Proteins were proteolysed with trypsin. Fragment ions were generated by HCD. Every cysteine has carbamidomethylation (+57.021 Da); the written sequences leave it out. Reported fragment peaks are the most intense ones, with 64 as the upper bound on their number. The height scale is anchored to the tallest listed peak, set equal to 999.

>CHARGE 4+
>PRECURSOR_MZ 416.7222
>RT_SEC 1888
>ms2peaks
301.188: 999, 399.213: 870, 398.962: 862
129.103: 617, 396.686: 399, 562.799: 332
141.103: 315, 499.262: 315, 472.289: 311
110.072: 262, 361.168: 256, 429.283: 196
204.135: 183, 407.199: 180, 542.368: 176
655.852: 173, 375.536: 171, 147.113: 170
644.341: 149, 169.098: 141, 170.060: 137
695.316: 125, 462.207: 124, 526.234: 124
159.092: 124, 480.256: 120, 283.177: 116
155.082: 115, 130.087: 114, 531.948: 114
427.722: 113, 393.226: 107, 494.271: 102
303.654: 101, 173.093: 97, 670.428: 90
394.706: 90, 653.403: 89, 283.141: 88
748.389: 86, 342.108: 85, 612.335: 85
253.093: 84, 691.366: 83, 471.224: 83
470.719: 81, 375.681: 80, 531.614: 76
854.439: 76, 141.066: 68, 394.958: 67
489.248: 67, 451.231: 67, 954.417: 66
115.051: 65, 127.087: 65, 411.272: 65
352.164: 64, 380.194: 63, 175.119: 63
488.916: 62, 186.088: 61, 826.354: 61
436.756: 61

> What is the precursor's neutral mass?
First m/z − 1.00728, then × 4: 1662.860 Da.

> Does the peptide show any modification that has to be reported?
Yes, the peptide bears deamidation on N9.

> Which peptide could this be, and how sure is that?
APGGASVHN[Deamidated]AMQLKPGK
Confidence: secure

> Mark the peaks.
ion	m/z
imm. H	110.072
internal GG	115.051
internal PG-CO	127.087
y1-H2O+	129.103
y1-NH3+	130.087
a2+	141.103
y1+	147.113
internal PG	155.082
b2+	169.098
internal GGA	186.088
y2+	204.135
internal HN[Deamidated]	253.093
b4+	283.141
y3-H2O+	283.177
y3+	301.188
internal VHN[Deamidated]	352.164
y10+++	375.536
b9++	396.686
y16++++	398.962
y16++++ M+1	399.213
y4-H2O+	411.272
y4+	429.283
y8++	436.756
y14+++	480.256
y9++	494.271
y15+++	499.262
y16+++	531.614
y16+++ M+1	531.948
y5+	542.368
y10++	562.799
y11++	612.335
y6-NH3+	653.403
y12++	655.852
y6+	670.428
y13++	691.366
y15++	748.389